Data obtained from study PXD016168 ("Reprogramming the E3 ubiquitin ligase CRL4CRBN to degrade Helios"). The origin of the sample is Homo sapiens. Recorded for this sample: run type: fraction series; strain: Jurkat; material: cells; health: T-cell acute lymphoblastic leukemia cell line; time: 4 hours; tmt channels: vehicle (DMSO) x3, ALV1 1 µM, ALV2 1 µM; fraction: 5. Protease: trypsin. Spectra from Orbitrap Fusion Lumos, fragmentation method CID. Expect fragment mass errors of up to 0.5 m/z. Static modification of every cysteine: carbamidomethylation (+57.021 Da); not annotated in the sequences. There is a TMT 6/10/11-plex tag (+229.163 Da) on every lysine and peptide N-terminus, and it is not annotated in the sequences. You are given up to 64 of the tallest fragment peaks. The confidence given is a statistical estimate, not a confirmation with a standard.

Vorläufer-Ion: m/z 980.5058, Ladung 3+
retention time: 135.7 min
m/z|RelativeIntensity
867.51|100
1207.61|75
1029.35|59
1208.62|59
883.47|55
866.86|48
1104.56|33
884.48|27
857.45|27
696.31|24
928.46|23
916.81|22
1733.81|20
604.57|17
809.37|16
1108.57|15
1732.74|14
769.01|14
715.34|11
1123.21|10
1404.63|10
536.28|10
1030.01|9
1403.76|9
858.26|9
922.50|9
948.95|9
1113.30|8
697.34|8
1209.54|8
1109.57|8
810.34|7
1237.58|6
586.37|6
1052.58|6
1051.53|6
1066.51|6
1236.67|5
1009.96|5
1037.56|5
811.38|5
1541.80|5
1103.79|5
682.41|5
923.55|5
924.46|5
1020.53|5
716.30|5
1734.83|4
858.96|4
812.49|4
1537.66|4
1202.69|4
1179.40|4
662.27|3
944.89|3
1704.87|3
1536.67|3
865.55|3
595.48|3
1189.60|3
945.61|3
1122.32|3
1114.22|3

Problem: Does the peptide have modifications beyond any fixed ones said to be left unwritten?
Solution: No modification to report.

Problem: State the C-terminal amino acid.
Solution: K = lysine.

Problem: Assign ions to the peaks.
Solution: {"y2 +CK": 536.28, "y3 +C": 696.31, "y4 +L": 809.37, "y5 +L": 922.50, "y6 +E": 1051.53, "y8 +GQ": 1236.67, "y11 +GDQ": 1536.67, "y11(2+)": 769.01, "y13 +PV": 1732.74, "y13(2+)": 866.86, "y14(2+) +V": 916.81, "y16(2+) +PQ": 1029.35, "y18(2+) +PA": 1113.30, "b3 +QLD": 586.37, "b4 +E": 715.34, "b6 +PA": 883.47, "b8 +PQ": 1108.57, "b9 +V": 1207.61, "b9(2+)": 604.57, "b11 +PV": 1403.76, "b16(2+)": 944.89, "b20(2+)": 1202.69, "b9-H2O": 1189.60, "y18-H2O(2+) or y18-NH3(2+)": 1104.56, "b4 M+1": 716.30, "y4 M+1": 810.34, "b6 M+1": 884.48, "y5 M+1": 923.55, "b8 M+1": 1109.57, "b9 M+1": 1208.62, "b11 M+1": 1404.63}

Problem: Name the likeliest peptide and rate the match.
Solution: {"QLDEPAPQVPVGDQGQELLCCK": 0.99}

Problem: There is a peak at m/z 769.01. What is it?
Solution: m/z 769.01 is assigned as y11(2+), that is, the last 11 residues (GDQGQELLCCK), charge 2+.

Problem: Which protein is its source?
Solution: Zinc finger protein with KRAB and SCAN domains 4 (ZKSCAN4, Q969J2), residues 134 to 155.